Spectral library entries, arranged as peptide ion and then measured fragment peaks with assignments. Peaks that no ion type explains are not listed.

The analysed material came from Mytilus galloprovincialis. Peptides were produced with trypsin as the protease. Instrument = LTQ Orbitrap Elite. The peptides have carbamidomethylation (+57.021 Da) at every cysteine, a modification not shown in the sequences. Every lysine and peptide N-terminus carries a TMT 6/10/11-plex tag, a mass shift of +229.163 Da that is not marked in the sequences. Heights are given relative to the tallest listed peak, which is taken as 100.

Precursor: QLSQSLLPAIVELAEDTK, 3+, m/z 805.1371
141.102 20 int. PA-CO
169.097 66 int. PA
201.125 11 int. LS
230.170 27 whole tag
282.181 32 int. LPA
358.230 13 b1
376.276 18 y1
477.324 35 y2
558.345 11 b3
592.351 16 y3
686.400 33 b4
721.394 17 y4
755.427 30 b5-H2O
773.438 94 b5
792.432 22 y5
858.521 14 a6
868.504 15 b6-H2O
886.520 100 b6
999.606 69 b7
1133.619 10 y8
Confidence: very high

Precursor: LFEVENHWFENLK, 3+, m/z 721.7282
102.055 26 E immonium
110.071 100 H immonium
159.092 37 W immonium
230.170 100 whole tag
315.259 16 a1
343.254 30 b1
376.276 28 y1
718.430 23 b4
819.481 15 a5
847.476 66 b5
879.510 21 y5
961.518 74 b6
Confidence: very high

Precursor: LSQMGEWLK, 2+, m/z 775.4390
230.168 100 whole tag
315.257 20 a1
343.251 27 b1
376.273 24 y1
402.289 5 a2
430.283 14 b2
489.355 15 y2
530.345 9 a3
558.340 12 b3
661.386 7 a4
675.435 9 y3
689.381 6 b4
746.400 8 b5
847.447 14 a6
861.495 5 y5
875.443 18 b6
992.528 7 y6
1033.522 6 a7
1061.514 6 b7
1207.616 8 y8
Confidence: very high

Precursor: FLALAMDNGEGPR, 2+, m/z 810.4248
120.081 7 F immonium
175.119 9 y1
230.170 100 whole tag
255.145 14 y2-NH3
272.172 6 y2
312.167 18 y3-NH3
329.193 25 y3
349.244 25 a1
377.239 45 b1
462.327 7 a2
490.323 17 b2
561.360 32 b3
612.274 9 y6-NH3
629.299 24 y6
674.444 22 b4
745.478 9 b5
946.400 9 y9
1130.526 7 y11
Confidence: very high

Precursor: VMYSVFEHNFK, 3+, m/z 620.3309
102.054 7 E immonium
110.070 92 H immonium
120.080 60 F immonium
136.075 11 Y immonium
230.169 100 whole tag
252.107 10 int. HN
267.108 7 int. EH
301.242 10 a1
329.237 28 b1
376.273 63 y1
460.276 35 b2
523.341 38 y2
595.342 10 a3
623.338 39 b3
637.383 51 y3
682.374 11 a4
692.360 22 b4-H2O
710.370 94 b4
781.442 29 a5
791.426 11 b5-H2O
809.436 41 b5
956.500 18 b6
Confidence: very high